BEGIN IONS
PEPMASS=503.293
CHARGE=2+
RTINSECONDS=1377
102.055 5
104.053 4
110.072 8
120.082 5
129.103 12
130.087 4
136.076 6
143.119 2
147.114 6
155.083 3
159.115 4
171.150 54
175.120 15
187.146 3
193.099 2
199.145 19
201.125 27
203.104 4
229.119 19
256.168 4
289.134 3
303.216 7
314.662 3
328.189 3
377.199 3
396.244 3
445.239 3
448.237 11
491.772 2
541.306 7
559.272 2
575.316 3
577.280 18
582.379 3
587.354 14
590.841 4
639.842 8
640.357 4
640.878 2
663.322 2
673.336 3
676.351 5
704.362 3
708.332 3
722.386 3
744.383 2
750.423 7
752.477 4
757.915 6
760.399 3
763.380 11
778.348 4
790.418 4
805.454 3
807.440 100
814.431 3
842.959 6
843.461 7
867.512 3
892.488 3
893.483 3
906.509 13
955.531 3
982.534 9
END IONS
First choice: VVGYGEILR
Match confidence: very high
Theoretical neutral mass: 1004.5655 Da; Matched intensity: 46%; Cleavages seen: 5 of 8; From protein: UPF0229 protein ABC1477 (DEACI_1901, A0A8S0XWT2); Taxon: Acididesulfobacillus acetoxydans; Residues whose order the peaks leave open: G5-L8
Peak identities: 807.440 -> y(7), 171.150 -> a(2), 199.145 -> b(2), 175.120 -> y(1), 587.354 -> y(5), 906.509 -> y(8), 750.423 -> y(6), 136.076 -> Y immonium, 102.055 -> E immonium, 790.418 -> y(7)-NH3, 256.168 -> b(3)
Probably mixed in: VEVVVDDGIAHVKK, 3+, precursor 503.29. Ions: 147.114 -> y(1), 229.119 -> b(2), 328.189 -> b(3), 582.379 -> y(5), 752.477 -> y(7), 867.512 -> y(8), 982.534 -> y(9)

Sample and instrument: This one is from Acididesulfobacillus acetoxydans. Enzyme: trypsin. Spectra were recorded on Orbitrap Exploris 480 using HCD fragmentation.